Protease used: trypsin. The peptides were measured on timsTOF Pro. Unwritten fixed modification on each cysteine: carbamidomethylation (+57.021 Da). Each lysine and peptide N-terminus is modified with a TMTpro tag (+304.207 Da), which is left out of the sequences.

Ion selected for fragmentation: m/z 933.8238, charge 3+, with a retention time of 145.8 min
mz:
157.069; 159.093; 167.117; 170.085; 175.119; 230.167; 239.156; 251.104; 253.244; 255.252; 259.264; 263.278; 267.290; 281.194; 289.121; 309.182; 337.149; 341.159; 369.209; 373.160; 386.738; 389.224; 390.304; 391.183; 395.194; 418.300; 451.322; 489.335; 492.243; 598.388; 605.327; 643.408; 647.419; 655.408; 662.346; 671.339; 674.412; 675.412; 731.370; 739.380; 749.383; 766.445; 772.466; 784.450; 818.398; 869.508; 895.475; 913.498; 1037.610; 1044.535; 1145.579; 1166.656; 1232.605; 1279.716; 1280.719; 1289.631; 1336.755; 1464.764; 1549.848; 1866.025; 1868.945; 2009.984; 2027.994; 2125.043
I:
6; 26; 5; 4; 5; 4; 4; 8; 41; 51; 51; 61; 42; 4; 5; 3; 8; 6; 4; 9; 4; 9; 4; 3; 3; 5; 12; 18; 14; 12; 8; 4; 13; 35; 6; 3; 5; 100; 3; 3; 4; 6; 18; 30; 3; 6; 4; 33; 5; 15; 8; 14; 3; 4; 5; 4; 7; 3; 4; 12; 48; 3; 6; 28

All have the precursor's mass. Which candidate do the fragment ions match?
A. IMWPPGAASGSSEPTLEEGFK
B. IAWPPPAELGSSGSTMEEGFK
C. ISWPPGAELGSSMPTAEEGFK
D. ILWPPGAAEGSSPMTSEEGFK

Which one? B, IAWPPPAELGSSGSTMEEGFK. Matched ions (b and y): 6 for A, 20 for B, 6 for C and 7 for D.

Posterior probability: 0.99
Ions assigned:
451.322: y1
598.388: y2
655.408: y3
784.450: y4
913.498: y5
1044.535: y6
1145.579: y7
1232.605: y8
1289.631: y9
2027.994: y17
2125.043: y18
418.300: b1
489.335: b2
675.412: b3
772.466: b4
869.508: b5
1037.610: b7
1166.656: b8
1279.716: b9
1336.755: b10
766.445: y4-H2O
895.475: y5-H2O
2009.984: y17-H2O
1549.848: b13-H2O
1868.945: b16-H2O
390.304: a1
647.419: a3
395.194: internal PPAE
492.243: internal PPPAE
605.327: internal PPPAEL
159.093: imm(W)
1280.719: b9 iso1